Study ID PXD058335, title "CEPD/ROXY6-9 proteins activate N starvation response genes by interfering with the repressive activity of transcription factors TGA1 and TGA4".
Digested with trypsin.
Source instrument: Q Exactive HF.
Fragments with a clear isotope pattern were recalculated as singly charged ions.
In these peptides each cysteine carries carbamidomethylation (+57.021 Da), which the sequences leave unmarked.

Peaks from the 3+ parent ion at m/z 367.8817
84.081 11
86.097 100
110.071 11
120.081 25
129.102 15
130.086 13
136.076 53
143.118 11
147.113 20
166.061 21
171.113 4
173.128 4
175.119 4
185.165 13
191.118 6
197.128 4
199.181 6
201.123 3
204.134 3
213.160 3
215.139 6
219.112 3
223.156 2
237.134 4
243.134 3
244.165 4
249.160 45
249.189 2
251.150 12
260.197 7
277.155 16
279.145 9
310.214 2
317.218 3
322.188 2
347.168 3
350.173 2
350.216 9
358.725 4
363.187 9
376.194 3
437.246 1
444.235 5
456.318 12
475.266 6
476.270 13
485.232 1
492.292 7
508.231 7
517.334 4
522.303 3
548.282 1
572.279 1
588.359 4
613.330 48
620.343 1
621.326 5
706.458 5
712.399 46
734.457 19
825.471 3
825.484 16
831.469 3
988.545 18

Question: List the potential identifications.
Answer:
1) LYIVHLSEK: very high

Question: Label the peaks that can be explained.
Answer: y1+ = 147.113, y3+ = 363.187, y4+ = 476.270, y5+ = 613.330, y6+ = 712.399, y7+ = 825.484, y8+ = 988.545, b2+ = 277.155, y1-H2O+ = 129.102, y1-NH3+ = 130.086, a2+ = 249.160, int LS-CO = 173.128, int IV-CO = 185.165, int LS = 201.123, int IV = 213.160, int HL-CO = 223.156, int VH = 237.134, int HL = 251.150, int IVH = 350.216, immonium K-NH3 = 84.081, immonium L/I = 86.097, immonium H = 110.071, immonium Y = 136.076